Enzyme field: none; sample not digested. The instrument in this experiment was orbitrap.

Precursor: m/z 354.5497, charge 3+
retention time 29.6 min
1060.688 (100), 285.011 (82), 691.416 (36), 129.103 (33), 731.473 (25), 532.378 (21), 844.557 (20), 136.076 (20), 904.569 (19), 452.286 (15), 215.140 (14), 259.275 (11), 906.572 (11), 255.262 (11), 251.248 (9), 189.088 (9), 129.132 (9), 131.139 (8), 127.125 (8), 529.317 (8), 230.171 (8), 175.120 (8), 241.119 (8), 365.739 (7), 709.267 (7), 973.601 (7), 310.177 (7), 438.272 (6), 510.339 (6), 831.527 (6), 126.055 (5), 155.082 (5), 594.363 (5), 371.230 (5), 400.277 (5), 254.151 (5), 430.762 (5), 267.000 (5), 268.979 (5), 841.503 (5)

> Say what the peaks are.
310.177 y2 +KY, 438.272 y3 +K, 594.363 y5 +GV, 691.416 y6 +P, 371.230 b3 +KEL, 241.119 b2-NH3, 254.151 b5-H2O(2+), 136.076 Y immonium

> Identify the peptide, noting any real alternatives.
KELPGVKKY (confidence 0.99)

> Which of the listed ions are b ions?
b3.